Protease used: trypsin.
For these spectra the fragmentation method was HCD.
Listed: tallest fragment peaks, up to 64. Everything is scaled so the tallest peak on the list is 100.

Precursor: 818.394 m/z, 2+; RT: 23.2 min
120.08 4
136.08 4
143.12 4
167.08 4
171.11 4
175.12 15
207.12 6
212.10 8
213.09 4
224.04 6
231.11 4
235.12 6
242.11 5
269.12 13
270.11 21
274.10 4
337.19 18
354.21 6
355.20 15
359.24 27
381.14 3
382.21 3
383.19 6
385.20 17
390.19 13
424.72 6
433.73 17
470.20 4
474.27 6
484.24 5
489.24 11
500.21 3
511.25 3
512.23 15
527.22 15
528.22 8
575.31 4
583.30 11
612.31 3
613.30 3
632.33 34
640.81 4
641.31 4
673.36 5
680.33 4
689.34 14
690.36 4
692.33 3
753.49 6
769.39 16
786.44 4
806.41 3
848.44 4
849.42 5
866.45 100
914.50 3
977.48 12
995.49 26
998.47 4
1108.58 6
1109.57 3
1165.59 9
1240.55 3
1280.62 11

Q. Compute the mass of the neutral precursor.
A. M = (m/z − 1.00728) × 2 = 1634.773 Da.

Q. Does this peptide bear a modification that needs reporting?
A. Yes, this peptide carries cyclisation to pyroglutamate on the N-terminus.

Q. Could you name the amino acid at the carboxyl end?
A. Arginine (R)

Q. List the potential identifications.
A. [-17.0265]-QFPDGIEPHGTDALR
Est. probability: 0.99

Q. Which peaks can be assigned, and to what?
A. {"y1": 175.12, "y3": 359.24, "y4": 474.27, "y5": 575.31, "y6": 632.33, "y7": 769.39, "y7(2+)": 385.20, "y8": 866.45, "y8(2+)": 433.73, "y9": 995.49, "y10": 1108.58, "y11": 1165.59, "y11(2+)": 583.30, "y12": 1280.62, "y12(2+)": 640.81, "y13(2+)": 689.34, "y8-H2O": 848.44, "y8-NH3": 849.42, "y8-H2O(2+)": 424.72, "y9-H2O": 977.48, "y9-H2O(2+)": 489.24, "y13-H2O(2+)": 680.33, "a2": 231.11, "int GI-CO": 143.12, "int GI": 171.11, "int PH-CO": 207.12, "int PD": 213.09, "int PH": 235.12, "int PDG": 270.11, "int GTD": 274.10, "int PDGI": 383.19, "int PDGIE": 512.23, "F immonium": 120.08, "y12(2+) M+1": 641.31}

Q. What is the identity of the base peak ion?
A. That's y8 at m/z 866.45, in other words the last 8 residues (PHGTDALR), charge 1+.

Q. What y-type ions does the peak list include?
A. y1, y3, y4, y5, y6, y7, y8, y9, y10, y11, y12 and y13.

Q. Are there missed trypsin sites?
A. No site was missed.